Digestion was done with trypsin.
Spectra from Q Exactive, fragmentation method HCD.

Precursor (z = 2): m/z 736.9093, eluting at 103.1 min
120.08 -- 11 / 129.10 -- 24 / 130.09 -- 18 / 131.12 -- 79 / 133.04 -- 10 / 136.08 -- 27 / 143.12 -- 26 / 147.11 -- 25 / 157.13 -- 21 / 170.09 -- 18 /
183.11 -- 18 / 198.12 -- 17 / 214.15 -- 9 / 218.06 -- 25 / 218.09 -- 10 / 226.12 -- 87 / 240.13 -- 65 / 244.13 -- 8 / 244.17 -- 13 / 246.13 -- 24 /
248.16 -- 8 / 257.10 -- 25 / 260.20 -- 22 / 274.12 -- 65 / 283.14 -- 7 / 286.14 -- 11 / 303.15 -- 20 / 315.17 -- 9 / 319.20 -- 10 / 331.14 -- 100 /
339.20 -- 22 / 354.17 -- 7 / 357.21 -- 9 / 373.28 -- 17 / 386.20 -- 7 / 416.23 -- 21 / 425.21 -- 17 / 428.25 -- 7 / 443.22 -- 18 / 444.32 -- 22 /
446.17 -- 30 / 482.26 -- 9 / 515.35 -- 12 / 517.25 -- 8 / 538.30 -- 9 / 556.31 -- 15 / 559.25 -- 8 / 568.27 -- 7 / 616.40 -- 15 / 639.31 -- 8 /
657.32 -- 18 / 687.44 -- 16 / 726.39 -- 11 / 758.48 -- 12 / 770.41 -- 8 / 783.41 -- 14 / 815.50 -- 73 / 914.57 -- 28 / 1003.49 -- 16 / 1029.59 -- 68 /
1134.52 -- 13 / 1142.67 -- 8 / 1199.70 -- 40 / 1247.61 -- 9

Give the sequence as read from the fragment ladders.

Charge 2+ and m/z 736.9093 put the neutral mass of the precursor at 1471.804 Da.

y fragments, read from the C-terminus, starting with one water and one proton (19.018):
y1 147.11: +128.09 = K
y2 260.20: +113.09 = L/I
y3 373.28: +113.08 = L/I
y4 444.32: +71.04 = A
y5 515.35: +71.03 = A
y6 616.40: +101.05 = T
y7 687.44: +71.04 = A
y8 758.48: +71.04 = A
y9 815.50: +57.02 = G
y10 914.57: +99.07 = V
y11 1029.59: +115.02 = D
y12 1142.67: +113.08 = L/I
y13 1199.70: +57.03 = G
Last y ion to whole peptide (MH+): 273.11 = possibly C(+57.02) + L/I, or S + W (order not shown)

In the b series, reading runs from the N-terminus and begins at a proton (1.007):
b2 274.12: +273.11 = possibly C(+57.02) + L/I, or S + W (order not shown)
b3 331.14: +57.02 = G
b5 559.25: +228.11 = possibly D + L/I, or E + V, or M + P (order not shown)

From these steps alone: [273.11 Da]GLDVGAATAALLK. Any L could be I.

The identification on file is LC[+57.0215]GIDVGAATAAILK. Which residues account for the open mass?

The gap of 273.11 is LC[+57.0215], calculated 273.115.
Its calculated mass is 1471.807 Da, and the precursor gives 1471.804.

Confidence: 99%
Peak labels: 331.14 (b3); 226.12 (int. AAT-18); 815.50 (y9); 1029.59 (y11); 274.12 (b2); 1199.70 (y13); 446.17 (int. C[+57.0215]GID); 914.57 (y10); 218.06 (int. C[+57.0215]G); 147.11 (y1); 129.10 (y1-18); 246.13 (a2); 444.32 (y4); 260.20 (y2); 303.15 (a3); 130.09 (y1-17); 373.28 (y3); 687.44 (y7); 616.40 (y6); 515.35 (y5); 758.48 (y8); 133.04 (imm C(cam)); 315.17 (int. AATA); 357.21 (int. TAAI); 559.25 (b5); 244.13 (int. AAT); 1142.67 (y12)